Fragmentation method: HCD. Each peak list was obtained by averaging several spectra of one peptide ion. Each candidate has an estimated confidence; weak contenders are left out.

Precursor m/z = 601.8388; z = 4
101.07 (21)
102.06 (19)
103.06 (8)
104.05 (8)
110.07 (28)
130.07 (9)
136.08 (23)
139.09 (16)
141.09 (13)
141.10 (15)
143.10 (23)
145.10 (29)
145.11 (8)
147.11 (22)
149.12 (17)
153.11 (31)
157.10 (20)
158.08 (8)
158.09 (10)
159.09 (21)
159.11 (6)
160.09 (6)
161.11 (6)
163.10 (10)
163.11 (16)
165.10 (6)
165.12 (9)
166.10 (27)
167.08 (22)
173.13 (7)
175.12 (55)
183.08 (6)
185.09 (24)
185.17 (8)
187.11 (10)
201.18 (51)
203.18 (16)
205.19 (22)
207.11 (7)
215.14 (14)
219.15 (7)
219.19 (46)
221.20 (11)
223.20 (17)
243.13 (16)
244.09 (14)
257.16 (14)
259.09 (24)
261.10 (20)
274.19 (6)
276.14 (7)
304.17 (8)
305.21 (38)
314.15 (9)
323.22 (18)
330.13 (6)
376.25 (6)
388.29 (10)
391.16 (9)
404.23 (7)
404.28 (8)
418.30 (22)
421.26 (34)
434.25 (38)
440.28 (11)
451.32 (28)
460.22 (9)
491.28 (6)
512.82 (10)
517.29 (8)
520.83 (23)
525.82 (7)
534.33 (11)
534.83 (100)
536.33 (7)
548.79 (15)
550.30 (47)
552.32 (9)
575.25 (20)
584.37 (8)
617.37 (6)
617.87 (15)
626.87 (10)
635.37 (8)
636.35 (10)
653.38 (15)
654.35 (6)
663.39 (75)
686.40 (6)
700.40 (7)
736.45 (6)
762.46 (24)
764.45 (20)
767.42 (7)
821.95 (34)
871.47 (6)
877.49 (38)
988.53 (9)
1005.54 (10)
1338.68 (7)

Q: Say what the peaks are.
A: 175.12 [y1] | 274.19 [y2] | 421.26 [y3] | 550.30 [y4] | 663.39 [y5] | 762.46 [y6] | 877.49 [y7] | 1005.54 [y8] | 434.25 [b1] | 636.35 [b3] | 534.83 [b4++] | 626.87 [b6++] | 700.40 [b7++] | 764.45 [b8++] | 821.95 [b9++] | 158.09 [y1-NH3] | 257.16 [y2-NH3] | 404.23 [y3-NH3] | 988.53 [y8-NH3] | 517.29 [b2-H2O] | 525.82 [b4-H2O++] | 617.87 [b6-H2O++] | 391.16 [internal-FQD] | 460.22 [internal-PSFQ] | 575.25 [internal-PSFQD] | 101.07 [Imm-Q] | 102.06 [Imm-E] | 305.21 [whole tag]

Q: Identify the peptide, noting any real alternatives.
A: [iTRAQ8plex]-ETTK[iTRAQ8plex]PSFQDVLEFVR
Posterior probability: 99%
Could also be: none close

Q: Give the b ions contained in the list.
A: b1, b3, b4, b6, b7, b8 and b9.

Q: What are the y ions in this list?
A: y1, y2, y3, y4, y5, y6, y7 and y8.